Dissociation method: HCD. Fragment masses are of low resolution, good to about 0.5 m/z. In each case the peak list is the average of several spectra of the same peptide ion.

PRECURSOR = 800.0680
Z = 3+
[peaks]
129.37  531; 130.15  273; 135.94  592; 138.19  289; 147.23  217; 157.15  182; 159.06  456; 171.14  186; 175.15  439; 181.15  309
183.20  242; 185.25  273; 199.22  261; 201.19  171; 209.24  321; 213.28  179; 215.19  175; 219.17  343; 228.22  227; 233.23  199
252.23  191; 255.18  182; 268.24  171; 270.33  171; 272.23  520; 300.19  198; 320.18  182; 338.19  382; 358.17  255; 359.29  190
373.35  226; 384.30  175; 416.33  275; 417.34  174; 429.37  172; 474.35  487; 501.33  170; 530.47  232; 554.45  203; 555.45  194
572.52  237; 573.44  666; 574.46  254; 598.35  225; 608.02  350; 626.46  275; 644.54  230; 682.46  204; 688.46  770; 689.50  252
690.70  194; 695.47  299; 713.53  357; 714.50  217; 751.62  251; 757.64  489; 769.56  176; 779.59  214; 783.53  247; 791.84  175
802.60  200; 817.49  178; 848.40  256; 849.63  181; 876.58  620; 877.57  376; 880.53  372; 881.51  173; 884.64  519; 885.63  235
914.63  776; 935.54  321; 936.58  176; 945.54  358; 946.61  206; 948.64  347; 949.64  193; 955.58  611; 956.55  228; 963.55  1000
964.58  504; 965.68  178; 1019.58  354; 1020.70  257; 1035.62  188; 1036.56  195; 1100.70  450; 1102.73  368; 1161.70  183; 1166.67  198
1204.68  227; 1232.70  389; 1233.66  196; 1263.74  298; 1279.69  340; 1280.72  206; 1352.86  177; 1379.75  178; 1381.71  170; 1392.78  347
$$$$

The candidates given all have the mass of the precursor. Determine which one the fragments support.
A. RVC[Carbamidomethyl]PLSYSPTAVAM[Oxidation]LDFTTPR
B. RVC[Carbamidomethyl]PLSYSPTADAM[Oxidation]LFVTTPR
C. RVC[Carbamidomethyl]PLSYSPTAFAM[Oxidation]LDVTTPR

Final answer: C, RVC[Carbamidomethyl]PLSYSPTAFAM[Oxidation]LDVTTPR.

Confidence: firm
Matched peaks: 157.15 y1-H2O, 175.15 y1, 228.22 a2, 255.18 y2-NH3, 272.23 y2, 373.35 y3, 416.33 b3, 474.35 y4, 572.52 b10-H2O++, 573.44 y5, 574.46 y5 isotope, 608.02 b11-H2O++, 626.46 b5, 688.46 y6, 689.50 y6 isotope, 695.47 b6-H2O, 713.53 b6, 714.50 b6 isotope, 783.53 y7-H2O, 876.58 b7, 877.57 b7 isotope, 945.54 b8-H2O, 946.61 b8-H2O isotope, 948.64 y8, 949.64 y8 isotope, 963.55 b8, 964.58 b8 isotope, 1019.58 y9, 1020.70 y9 isotope, 1161.70 b10, 1166.67 y10, 1232.70 b11, 1233.66 b11 isotope, 1379.75 b12